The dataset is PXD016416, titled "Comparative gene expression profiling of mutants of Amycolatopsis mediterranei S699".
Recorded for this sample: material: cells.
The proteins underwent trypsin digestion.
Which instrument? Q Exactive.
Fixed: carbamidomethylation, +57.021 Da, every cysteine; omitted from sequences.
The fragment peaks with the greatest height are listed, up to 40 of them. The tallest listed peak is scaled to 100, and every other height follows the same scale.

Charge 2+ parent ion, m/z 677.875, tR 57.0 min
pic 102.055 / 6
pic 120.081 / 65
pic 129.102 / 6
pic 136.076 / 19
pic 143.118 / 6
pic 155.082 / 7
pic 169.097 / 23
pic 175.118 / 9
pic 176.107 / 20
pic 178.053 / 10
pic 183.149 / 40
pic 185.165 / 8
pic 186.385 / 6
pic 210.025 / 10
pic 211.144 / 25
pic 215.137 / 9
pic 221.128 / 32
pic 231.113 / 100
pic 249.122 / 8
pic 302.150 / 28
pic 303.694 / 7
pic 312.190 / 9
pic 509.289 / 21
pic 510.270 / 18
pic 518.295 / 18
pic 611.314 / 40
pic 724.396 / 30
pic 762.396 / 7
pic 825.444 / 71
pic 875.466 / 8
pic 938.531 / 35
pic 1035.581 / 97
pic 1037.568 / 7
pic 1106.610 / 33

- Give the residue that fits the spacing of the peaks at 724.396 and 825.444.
  Delta = 101.048; match: threonine (T) (residue mass 101.048).

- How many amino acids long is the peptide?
  12 residues.

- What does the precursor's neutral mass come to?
  1353.735 Da, i.e. (m/z − 1.00728) × 2.

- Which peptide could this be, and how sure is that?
  FTAPLTLTSFTR (high, 99%)

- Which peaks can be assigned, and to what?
  y1 = 175.118, y4 = 510.270, y5 = 611.314, y6 = 724.396, y7 = 825.444, y8 = 938.531, y9 = 1035.581, y9^2+ = 518.295, y10 = 1106.610, b2 = 249.122, y9-H2O^2+ = 509.289, b2-H2O = 231.113, b3-H2O = 302.150, a2 = 221.128, internal-AP = 169.097, internal-PL-CO = 183.149, internal-PL = 211.144, internal-LT = 215.137, internal-PLT = 312.190, immonium F = 120.081

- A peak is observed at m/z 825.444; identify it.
  m/z 825.444 is assigned as y7, that is, the last 7 residues (TLTSFTR), charge 1+.